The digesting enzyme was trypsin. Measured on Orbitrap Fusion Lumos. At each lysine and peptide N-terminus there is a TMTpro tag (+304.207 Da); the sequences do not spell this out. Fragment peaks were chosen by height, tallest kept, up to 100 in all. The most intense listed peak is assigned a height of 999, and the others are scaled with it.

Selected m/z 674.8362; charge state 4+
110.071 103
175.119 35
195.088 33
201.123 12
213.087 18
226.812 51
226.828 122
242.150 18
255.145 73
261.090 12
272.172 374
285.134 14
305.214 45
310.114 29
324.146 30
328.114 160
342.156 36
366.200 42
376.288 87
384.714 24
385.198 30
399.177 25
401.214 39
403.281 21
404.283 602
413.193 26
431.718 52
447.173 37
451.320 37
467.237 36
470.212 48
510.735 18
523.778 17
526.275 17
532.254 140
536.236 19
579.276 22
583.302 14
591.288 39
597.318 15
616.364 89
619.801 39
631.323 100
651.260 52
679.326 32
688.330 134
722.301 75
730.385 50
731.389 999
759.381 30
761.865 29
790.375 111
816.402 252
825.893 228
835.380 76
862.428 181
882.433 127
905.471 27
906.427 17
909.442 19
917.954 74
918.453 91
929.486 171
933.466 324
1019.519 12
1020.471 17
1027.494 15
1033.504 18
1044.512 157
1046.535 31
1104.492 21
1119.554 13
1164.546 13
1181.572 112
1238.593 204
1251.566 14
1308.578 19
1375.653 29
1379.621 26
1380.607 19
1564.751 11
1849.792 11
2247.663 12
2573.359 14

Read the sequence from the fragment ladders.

The uncharged mass of the precursor at m/z 674.8362 (4+) is 2695.316 Da.

y ions: C-terminus first, starting mass water plus a proton (19.018):
y1 175.119: +156.101 = R
y2 272.172: +97.053 = P
y3 401.214: +129.042 = E
y4 532.254: +131.040 = M
y5 631.323: +99.069 = V
y6 759.381: +128.058 = Q
y7 816.402: +57.021 = G
y8 929.486: +113.084 = L/I
y9 1044.512: +115.026 = D
y10 1181.572: +137.060 = H
y11 1238.593: +57.021 = G
y12 1375.653: +137.060 = H
From the final y ion to the full peptide (MH+): 1320.67 = unidentified residues

b ladder as read from the N-terminus, with a proton (1.007) as the base:
b1 404.283: +403.276 = V with the terminal +304.21
b3 616.364: +212.081 = a mass that would fit D + P
b4 731.389: +115.025 = D
b5 862.428: +131.039 = M
b6 933.466: +71.038 = A

Given the precursor mass, the b ion at 933.466 and the y ion at 1375.653 break bonds that are 388.21 apart: unidentified residues

Reading, N- to C-terminus: V[212.081]DMA[388.21]HGHDLGQVMEPR (unresolved stretches are given as masses). I and L are not distinguished.

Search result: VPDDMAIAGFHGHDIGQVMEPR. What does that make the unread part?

PD accounts for the 212.081 gap (calc. 212.080).
IAGF accounts for the 388.21 gap (calc. 388.211).
Peptide mass: 2695.317 Da (calculated).

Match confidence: near certain
What each peak is: immonium H (110.071), y1 (175.119), HG internal (195.088), PD internal (213.087), IAG internal (242.150), y2-NH3 (255.145), ME internal (261.090), y2 (272.172), FH internal (285.134), tag ion (305.214), GHD internal (310.114), PDD internal (328.114), GFH internal (342.156), a1 (376.288), GFHG internal (399.177), y3 (401.214), b1 (404.283), AGFH internal (413.193), HGHD internal (447.173), y4 (532.254), y10++ (591.288), b3 (616.364), y11++ (619.801), y5 (631.323), y12-H2O++ (679.326), y12++ (688.330), b4 (731.389), y6 (759.381), y13++ (761.865), y14++ (790.375), y7 (816.402), y15++ (825.893), b5 (862.428), y16++ (882.433), a6 (905.471), y17-NH3++ (909.442), y17++ (917.954), y17++ M+1 (918.453), y8 (929.486), b6 (933.466), y9-NH3 (1027.494), b17++ (1033.504), y9 (1044.512), y10-NH3 (1164.546), y10 (1181.572), y11 (1238.593), y12 (1375.653)